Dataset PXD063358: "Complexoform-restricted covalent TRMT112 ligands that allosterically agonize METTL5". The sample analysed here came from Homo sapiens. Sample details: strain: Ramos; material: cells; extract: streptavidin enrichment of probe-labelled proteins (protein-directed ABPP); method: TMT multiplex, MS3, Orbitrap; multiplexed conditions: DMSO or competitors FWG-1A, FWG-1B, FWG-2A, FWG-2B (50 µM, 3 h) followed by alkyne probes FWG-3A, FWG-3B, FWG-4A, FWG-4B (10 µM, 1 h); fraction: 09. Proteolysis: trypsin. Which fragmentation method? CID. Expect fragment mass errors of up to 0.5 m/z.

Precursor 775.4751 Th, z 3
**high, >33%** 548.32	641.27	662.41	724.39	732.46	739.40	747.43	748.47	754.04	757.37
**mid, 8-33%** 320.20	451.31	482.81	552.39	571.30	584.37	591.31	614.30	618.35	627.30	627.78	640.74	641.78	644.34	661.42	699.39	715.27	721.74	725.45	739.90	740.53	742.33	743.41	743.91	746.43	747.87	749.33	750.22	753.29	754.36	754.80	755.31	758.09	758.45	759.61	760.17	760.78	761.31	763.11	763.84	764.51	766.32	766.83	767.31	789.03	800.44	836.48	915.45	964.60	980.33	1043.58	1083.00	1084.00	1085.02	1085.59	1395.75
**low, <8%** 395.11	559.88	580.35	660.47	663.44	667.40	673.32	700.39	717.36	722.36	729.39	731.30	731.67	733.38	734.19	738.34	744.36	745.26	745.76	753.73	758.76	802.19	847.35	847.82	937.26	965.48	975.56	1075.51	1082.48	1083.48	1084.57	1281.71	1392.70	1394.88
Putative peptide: [TMTpro]-K[TMTpro]VQPGYPVVPAEK[TMTpro]
ID confidence: very strong, 99%
Alternatives: none in contention
Modifications: a TMTpro tag on the N-terminus, a TMTpro tag on K1 and a TMTpro tag on K13; Matched intensity: 21%; Protein: A-kinase anchor protein 1, mitochondrial (AKAP1, Q92667); Protein positions: 177-189; Measured neutral mass: 2323.403 Da; Stretches of unproven order: K1-V2, P4-G5, P7-V8, P10-A11
Assignments: y4+ (748.47); b6++ (641.27); b8++ (739.40); y1+ (451.31); b9++ (789.03); y7+ (1043.58); y4+ isotope (749.33); b2+ (836.48); b3++ (482.81); b3+ (964.60); y2+ (580.35); y5+ (847.35); b6+ (1281.71); b5++ (559.88); b3+ isotope (965.48)